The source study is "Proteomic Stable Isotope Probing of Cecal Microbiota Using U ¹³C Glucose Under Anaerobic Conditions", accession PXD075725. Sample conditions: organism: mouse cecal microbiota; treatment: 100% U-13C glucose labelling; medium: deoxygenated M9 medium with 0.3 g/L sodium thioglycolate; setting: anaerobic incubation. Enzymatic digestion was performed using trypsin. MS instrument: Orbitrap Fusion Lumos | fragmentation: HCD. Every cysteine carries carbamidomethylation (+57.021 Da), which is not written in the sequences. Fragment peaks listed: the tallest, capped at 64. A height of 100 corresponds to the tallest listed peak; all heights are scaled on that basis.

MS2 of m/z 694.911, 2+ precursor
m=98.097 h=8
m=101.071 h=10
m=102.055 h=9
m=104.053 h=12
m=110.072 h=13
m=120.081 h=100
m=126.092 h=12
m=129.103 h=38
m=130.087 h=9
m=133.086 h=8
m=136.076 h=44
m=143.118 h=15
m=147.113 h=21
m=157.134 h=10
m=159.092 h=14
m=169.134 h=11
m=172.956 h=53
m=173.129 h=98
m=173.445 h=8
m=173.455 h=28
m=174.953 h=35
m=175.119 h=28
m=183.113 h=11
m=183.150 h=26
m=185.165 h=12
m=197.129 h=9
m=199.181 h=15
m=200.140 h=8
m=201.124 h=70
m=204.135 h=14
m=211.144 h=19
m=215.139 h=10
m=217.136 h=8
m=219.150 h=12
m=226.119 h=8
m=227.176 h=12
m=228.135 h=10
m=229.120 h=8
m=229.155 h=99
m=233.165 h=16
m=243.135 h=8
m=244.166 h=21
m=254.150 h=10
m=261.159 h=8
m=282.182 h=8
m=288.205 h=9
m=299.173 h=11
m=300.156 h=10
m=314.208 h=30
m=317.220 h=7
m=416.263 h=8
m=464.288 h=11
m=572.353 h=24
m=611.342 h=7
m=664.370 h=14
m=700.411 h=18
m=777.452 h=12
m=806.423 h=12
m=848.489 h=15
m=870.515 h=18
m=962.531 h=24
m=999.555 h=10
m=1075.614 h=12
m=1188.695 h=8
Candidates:
1) TVLLNAIAEFLGK: near certain
PTMs: none
Share of listed intensity explained: 41%
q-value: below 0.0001
Order taken from the database: T1-V2, A8-E9
Peak annotations:
102.055 E immonium
120.081 F immonium
129.103 y(1)-18
130.087 y(1)-17
147.113 y(1)
173.129 a(2)
183.113 b(2)-18
201.124 b(2)
204.135 y(2)
299.173 internal LNA
314.208 b(3)
317.220 y(3)
464.288 y(4)
664.370 y(6)
777.452 y(7)
848.489 y(8)
962.531 y(9)
1075.614 y(10)
1188.695 y(11)